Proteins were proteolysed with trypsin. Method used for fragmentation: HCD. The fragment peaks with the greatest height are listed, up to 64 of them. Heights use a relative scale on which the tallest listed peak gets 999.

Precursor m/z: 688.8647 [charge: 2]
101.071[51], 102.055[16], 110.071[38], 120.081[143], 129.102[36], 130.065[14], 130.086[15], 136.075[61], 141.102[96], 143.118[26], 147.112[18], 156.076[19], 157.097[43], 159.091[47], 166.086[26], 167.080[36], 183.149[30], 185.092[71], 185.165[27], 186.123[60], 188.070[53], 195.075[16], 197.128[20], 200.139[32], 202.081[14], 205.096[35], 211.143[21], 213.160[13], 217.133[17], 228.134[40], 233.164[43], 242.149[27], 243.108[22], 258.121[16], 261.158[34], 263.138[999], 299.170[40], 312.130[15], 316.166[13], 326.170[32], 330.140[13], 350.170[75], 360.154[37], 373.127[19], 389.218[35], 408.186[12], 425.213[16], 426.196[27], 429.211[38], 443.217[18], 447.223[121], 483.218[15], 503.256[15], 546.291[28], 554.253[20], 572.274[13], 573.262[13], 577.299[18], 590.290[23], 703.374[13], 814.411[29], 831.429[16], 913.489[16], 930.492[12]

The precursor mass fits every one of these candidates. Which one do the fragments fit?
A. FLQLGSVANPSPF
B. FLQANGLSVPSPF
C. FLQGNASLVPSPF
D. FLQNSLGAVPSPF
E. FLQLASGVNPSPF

Answer: D, FLQNSLGAVPSPF.

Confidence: very strong, 99%
Fragment ions: 101.071 [imm Q], 120.081 [imm F], 157.097 [internal-PS-CO], 166.086 [y1], 167.080 [internal-PS-H2O], 185.092 [internal-PS], 197.128 [internal-VP], 202.081 [internal-NS], 228.134 [internal-GAV], 233.164 [a2], 242.149 [internal-LQ], 243.108 [internal-QN], 261.158 [b2], 263.138 [y2], 312.130 [internal-QNS-H2O], 330.140 [internal-QNS], 350.170 [y3], 389.218 [b3], 429.211 [y4-H2O], 447.223 [y4], 503.256 [b4], 546.291 [y5], 572.274 [b5-H2O], 573.262 [b5-NH3], 590.290 [b5], 703.374 [b6], 814.411 [b8-NH3], 831.429 [b8], 930.492 [b9]